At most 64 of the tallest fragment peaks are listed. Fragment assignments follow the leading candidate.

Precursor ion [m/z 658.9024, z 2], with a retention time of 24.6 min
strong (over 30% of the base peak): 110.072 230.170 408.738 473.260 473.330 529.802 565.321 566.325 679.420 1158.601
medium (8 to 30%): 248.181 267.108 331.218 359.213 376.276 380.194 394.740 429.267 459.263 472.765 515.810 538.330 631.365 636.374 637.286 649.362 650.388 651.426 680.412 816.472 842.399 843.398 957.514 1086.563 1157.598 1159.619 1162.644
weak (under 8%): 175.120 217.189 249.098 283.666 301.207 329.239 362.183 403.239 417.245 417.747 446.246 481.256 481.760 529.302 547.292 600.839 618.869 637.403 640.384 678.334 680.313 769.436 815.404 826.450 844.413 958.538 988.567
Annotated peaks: {"y1": 376.276, "y6": 988.567, "b1": 329.239, "precursor-NH3++": 650.388, "intact tag": 230.170}
Putative peptide: [TMT6plex]-VNQELQK[TMT6plex]
Probability: 80%
Alternatives: none close
Observed mass: 1315.790 Da

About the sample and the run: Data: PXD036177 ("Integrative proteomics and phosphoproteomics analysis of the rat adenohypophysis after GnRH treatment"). The specimen is from Rattus norvegicus. Cleaved with trypsin. The peptide ions were fragmented by HCD; the mass spectrometer was Q Exactive HF.